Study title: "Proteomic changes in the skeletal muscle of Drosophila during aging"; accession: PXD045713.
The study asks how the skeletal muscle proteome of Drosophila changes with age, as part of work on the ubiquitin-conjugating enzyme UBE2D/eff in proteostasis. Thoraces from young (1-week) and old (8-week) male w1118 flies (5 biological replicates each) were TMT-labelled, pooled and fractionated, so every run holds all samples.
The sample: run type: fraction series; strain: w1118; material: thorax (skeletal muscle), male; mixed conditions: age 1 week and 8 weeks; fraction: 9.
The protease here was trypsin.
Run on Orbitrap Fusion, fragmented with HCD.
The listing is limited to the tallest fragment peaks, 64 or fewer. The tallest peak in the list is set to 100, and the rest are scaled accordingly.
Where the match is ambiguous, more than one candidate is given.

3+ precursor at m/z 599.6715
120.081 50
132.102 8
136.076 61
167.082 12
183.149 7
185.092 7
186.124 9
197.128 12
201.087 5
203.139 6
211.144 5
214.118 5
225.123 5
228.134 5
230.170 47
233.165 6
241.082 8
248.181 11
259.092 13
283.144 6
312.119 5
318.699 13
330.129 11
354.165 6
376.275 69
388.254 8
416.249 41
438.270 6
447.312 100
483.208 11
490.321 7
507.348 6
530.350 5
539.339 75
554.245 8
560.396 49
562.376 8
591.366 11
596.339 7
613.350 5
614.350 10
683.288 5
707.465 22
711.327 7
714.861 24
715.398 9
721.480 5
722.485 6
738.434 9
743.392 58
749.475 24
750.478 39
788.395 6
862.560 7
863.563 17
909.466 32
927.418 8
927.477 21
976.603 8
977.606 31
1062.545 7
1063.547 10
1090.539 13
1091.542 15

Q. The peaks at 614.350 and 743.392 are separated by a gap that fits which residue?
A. The peaks are 129.042 apart, matching glutamate (E) with residue mass 129.043.

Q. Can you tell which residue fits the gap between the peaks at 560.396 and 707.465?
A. A difference of 147.069 is observed; it matches phenylalanine (F), residue mass 147.068.

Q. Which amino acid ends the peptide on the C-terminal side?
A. Lysine, i.e. K.

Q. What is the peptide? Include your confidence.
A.
* [TMT6plex]-WPTEPSYFLAK[TMT6plex] (confident)

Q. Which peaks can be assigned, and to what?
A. 376.275 [y1]; 447.312 [y2]; 560.396 [y3]; 707.465 [y4]; 416.249 [b1]; 614.350 [b3]; 743.392 [b4]; 927.477 [b6]; 1090.539 [b7]; 596.339 [b3-H2O]; 909.466 [b6-H2O]; 388.254 [a1]; 715.398 [a4]; 1062.545 [a7]; 167.082 [internal PS-H2O]; 185.092 [internal PS]; 120.081 [imm F]; 136.076 [imm Y]; 230.170 [cleaved tag]; 1091.542 [b7 13C]

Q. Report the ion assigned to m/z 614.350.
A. m/z 614.350: b3, the first 3 residues (WPT), charge 1+.

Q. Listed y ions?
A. y1, y2, y3 and y4.